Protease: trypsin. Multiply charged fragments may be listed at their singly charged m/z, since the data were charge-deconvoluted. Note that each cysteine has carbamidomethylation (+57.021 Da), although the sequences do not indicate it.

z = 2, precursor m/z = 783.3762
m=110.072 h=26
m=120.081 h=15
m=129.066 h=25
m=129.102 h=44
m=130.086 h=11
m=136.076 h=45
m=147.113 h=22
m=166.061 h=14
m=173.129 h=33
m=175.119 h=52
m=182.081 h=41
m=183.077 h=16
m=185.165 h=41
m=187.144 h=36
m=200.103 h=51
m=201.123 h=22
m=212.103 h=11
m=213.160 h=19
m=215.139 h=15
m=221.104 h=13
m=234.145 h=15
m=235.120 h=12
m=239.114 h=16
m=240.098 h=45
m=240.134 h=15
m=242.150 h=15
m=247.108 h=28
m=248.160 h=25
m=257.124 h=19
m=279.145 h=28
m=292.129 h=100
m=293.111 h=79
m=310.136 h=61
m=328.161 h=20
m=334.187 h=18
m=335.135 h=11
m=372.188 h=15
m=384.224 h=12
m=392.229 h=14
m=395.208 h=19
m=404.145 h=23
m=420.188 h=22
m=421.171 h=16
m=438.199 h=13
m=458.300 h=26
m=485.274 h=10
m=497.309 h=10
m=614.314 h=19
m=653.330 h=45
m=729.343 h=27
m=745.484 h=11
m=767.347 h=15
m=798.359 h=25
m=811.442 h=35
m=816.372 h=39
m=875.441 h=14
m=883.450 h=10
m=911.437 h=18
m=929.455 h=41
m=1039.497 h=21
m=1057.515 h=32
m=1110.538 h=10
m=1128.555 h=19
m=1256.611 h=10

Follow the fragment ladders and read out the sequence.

The precursor ion (m/z 783.3762, charge 2+) has a neutral mass of 1564.738 Da.

We read the y series from the C-terminus, starting from water plus a proton (19.018):
y1 182.081: +163.063 = Y
y2 310.136: +128.055 = Q
y3 438.199: +128.063 = Q
From the last y ion to the intact peptide (MH+): 1127.55 = a gap, left open

The b ladder begins at 1.007 (a proton) and is read from the N-terminus:
b(n) 372.188: +371.181 = a gap, left open
b(n) 485.274: +113.086 = L/I
b(n) 614.314: +129.040 = E
b(n) 729.343: +115.029 = D
b(n) 816.372: +87.029 = S
b(n) 929.455: +113.083 = L/I
b(n) 1057.515: +128.060 = Q
b(n) 1128.555: +71.040 = A
b(n) 1256.611: +128.056 = Q
(MH+ - H2O) less the final b ion: 291.12 = possibly Q + Y

Putting the steps together: {371.181}LEDSLQAQQY. This is not a full sequence. Any L could be I.

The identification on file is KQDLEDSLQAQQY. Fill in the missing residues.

371.181 = KQD (calculated 371.180)
Calculated mass 1564.737 Da; observed 1564.738 Da.

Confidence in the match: 99%
What each peak is: 292.129 = y_2-H2O | 293.111 = y_2-NH3 | 310.136 = y_2 | 136.076 = imm Y | 929.455 = b_8 | 182.081 = y_1 | 816.372 = b_7 | 1057.515 = b_9 | 729.343 = b_6 | 798.359 = b_7-H2O | 420.188 = y_3-H2O | 1039.497 = b_9-H2O | 328.161 = internal-QAQ | 1128.555 = b_10 | 614.314 = b_5 | 911.437 = b_8-H2O | 421.171 = y_3-NH3 | 240.134 = b_2-NH3 | 372.188 = b_3 | 438.199 = y_3 | 1110.538 = b_10-H2O | 1256.611 = b_11 | 485.274 = b_4